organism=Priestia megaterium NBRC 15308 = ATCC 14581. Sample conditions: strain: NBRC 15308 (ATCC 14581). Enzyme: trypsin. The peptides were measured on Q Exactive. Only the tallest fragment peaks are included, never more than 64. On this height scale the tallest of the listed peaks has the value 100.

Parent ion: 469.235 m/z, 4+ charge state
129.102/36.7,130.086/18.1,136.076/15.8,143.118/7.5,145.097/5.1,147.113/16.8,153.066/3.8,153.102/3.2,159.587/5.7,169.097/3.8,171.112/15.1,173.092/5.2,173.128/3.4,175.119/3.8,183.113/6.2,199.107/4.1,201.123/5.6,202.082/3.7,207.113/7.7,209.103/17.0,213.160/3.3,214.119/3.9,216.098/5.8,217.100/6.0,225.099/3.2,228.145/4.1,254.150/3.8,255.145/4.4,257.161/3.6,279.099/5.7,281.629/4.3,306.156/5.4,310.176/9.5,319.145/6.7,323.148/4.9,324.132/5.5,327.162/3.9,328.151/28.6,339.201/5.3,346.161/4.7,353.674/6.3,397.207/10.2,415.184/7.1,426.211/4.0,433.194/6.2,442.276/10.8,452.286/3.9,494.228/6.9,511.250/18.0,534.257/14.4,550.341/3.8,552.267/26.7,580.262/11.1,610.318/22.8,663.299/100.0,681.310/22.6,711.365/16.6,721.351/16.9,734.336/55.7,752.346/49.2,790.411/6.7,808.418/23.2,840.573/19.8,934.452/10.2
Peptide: HAHSFTAVTNPTVNSYK
ID confidence: very high, 99%
PTMs: none | Elemental formula: C83H124N24O26 | Bond coverage: 14 of 16 | Protein: Glutamine synthetase (glnA, A0A0B6AMQ4) | Order not fixed by the main ion series: H1-A2, T9-N10
Fragment annotation: y(1) (147.113); y(2) (310.176); y(3) (397.207); y(3)++ (199.107); y(4) (511.250); y(5) (610.318); y(6) (711.365); y(7) (808.418); b(2) (209.103); b(3) (346.161); b(4) (433.194); b(4)++ (217.100); b(5) (580.262); b(6) (681.310); b(7) (752.346); b(8)++ (426.211); y(1)-H2O (129.102); y(1)-NH3 (130.086); y(4)-NH3 (494.228); y(7)-H2O (790.411); b(3)-H2O (328.151); b(4)-H2O (415.184); b(5)-H2O++ (281.629); b(6)-H2O (663.299); b(7)-H2O (734.336); b(9)-H2O (934.452); a(5) (552.267); int. AV-CO (143.118); int. TA-CO (145.097); int. AV (171.112); int. TA (173.092); int. VT-CO (173.128); int. VT-H2O (183.113); int. VT (201.123); int. NS (202.082); int. VN (214.119); int. TN (216.098); int. HS (225.099); Y immonium (136.076)